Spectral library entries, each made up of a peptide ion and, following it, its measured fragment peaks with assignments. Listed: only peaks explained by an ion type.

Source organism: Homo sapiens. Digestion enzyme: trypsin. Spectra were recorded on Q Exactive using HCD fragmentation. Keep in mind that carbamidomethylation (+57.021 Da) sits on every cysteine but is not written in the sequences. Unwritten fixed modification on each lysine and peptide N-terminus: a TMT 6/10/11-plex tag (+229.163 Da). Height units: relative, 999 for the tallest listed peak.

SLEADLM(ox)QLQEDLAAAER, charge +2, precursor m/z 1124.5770
102.06	40	E immonium
175.12	247	y1
229.12	37	DL internal
230.17	379	cleaved tag
289.21	59	a1
317.20	189	b1
358.17	37	y3-NH3
375.20	48	y3
402.29	64	a2
430.29	125	b2
446.24	62	y4
517.27	58	y5
531.34	61	a3
559.33	257	b3
745.39	674	b5
830.48	54	a6
858.48	179	b6
874.43	69	y8
941.52	96	b7-CH4SO
1002.49	91	y9
1005.52	45	b7
1069.57	103	b8-CH4SO
1092.57	999	precursor-CH4SO²⁺
1115.57	112	y10
1133.58	52	b8
1182.66	57	b9-CH4SO
1226.61	38	y11-NH3
1243.64	78	y11
1246.65	41	b9
1326.67	117	y12-CH4SO
1439.76	189	y13-CH4SO
1554.78	126	y14-CH4SO
1625.82	73	y15-CH4SO
1754.86	46	y16-CH4SO
Probability: 0.98

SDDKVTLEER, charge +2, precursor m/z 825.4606
112.09	72	R-NH3 immonium
158.09	59	y1-NH3
175.12	560	y1
230.17	999	cleaved tag
304.16	583	y2
317.20	54	b1
432.23	207	b2
546.29	53	y4
547.26	356	b3
552.34	250	y7²⁺
609.85	202	y8²⁺
647.34	81	y5
673.88	115	b8²⁺
738.40	107	b9²⁺
746.41	99	y6
816.45	166	precursor-H2O²⁺
816.95	357	precursor-NH3²⁺
904.52	105	b4
1003.59	74	b5
1086.65	82	y7-NH3
1103.66	238	y7
1217.71	61	b7
1218.70	149	y8
1346.76	140	b8
1475.79	239	b9
Probability: 0.99

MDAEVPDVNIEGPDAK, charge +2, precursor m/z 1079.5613
102.06	38	E immonium
213.09	59	PD internal
230.17	784	cleaved tag
312.16	36	VPD internal
333.22	105	a1
361.21	173	b1
376.28	454	y1
426.20	61	PDVN internal
447.31	562	y2
476.24	406	b2
547.28	159	b3
648.32	180	a4
659.39	167	y4
676.32	999	b4
716.42	418	y5
747.39	169	a5
775.39	615	b5
827.45	54	y6-H2O
845.46	173	y6
958.55	65	y7
987.47	190	b7
1072.58	78	y8
1086.53	57	b8
1171.65	117	y9
1200.58	77	b9
1383.73	302	y11
1442.70	43	b11
1482.80	47	y12
Probability: 0.99

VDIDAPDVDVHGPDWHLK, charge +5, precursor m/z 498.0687
110.07	808	H immonium
159.09	60	W immonium
185.09	127	PD-CO internal
187.11	101	DV-CO internal
195.09	45	HG internal
213.09	346	PD internal
215.10	40	DV internal
229.12	29	DI internal
230.17	299	cleaved tag
237.13	48	VH internal
270.11	34	GPD internal
301.25	55	a1
312.15	58	PDV internal
313.71	161	y3²⁺
324.15	61	WH internal
329.24	48	b1
330.13	103	DVD internal
352.16	33	DVH internal
376.28	826	y1
398.24	58	y4-NH3²⁺
406.75	39	y4²⁺
407.17	135	HGPD internal
427.18	224	PDVD internal
444.27	999	b2
489.36	764	y2
541.30	178	y7²⁺
557.35	311	b3
609.83	194	y8²⁺
626.42	198	y3
663.31	42	PDVDVH internal
672.38	961	b4
716.88	33	y10²⁺
717.38	40	y10²⁺ isotope
766.41	41	y11²⁺
812.50	98	y4
Probability: 0.99